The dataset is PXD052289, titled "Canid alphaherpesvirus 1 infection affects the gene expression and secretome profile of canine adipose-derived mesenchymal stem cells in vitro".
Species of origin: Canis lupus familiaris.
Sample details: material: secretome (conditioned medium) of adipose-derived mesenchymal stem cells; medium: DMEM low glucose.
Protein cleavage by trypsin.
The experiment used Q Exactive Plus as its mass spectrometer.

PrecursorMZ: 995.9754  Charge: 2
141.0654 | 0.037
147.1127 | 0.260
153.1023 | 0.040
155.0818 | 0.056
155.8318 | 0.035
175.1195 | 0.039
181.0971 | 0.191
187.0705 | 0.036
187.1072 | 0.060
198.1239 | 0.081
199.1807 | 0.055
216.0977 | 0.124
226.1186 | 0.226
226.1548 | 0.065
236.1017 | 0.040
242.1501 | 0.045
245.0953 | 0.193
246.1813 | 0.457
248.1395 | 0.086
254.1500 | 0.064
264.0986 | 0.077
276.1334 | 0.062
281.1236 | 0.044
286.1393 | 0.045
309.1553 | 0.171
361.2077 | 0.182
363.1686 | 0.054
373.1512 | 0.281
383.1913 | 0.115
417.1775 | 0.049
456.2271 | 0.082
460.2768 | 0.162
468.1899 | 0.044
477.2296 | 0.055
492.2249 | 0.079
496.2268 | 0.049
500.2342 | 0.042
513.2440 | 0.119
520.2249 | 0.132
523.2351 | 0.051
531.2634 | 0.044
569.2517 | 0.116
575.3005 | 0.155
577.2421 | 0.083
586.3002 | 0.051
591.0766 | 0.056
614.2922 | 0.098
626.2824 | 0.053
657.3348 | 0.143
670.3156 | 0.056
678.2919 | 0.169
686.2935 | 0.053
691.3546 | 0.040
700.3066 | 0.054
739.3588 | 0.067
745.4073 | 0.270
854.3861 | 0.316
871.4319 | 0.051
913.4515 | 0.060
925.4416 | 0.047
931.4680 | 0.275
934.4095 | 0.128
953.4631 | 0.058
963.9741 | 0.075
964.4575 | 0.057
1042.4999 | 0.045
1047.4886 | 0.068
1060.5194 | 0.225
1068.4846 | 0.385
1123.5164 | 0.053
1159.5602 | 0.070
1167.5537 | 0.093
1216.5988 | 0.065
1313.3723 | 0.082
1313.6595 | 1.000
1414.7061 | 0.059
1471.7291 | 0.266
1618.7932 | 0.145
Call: M[Oxidation]PQFGTPGVEGEGLDVDVK (very high, 99%)
Modifications: oxidation on M1 | Formula: C86H135N21O31S | Explained intensity: 67% | Bonds covered: 14 of 18 | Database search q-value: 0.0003 | Order not shown by the fragments: M1-P2, G8-V9, G11-E12, G13-L14
Marked peaks:
147.11: y(1)
155.08: int PG
181.10: b(2)-CH4SO
187.07: int EG
198.12: int PQ-CO
226.12: int PQ
245.10: b(2)
246.18: y(2)
248.14: int QF-CO
254.15: int PGV
276.13: int QF
286.14: int GVE
309.16: b(3)-CH4SO
361.21: y(3)
373.15: b(3)
383.19: int PGVE
456.23: b(4)-CH4SO
460.28: y(4)
492.22: a(4)
513.24: b(5)-CH4SO
520.22: b(4)
575.30: y(5)
577.24: b(5)
614.29: b(6)-CH4SO
657.33: y(13)++
678.29: b(6)
745.41: y(7)
913.45: y(9)-H2O
931.47: y(9)
963.97: prec-CH4SO++
1042.50: y(10)-H2O
1060.52: y(10)
1216.60: y(12)
1313.66: y(13)
1414.71: y(14)
1471.73: y(15)
1618.79: y(16)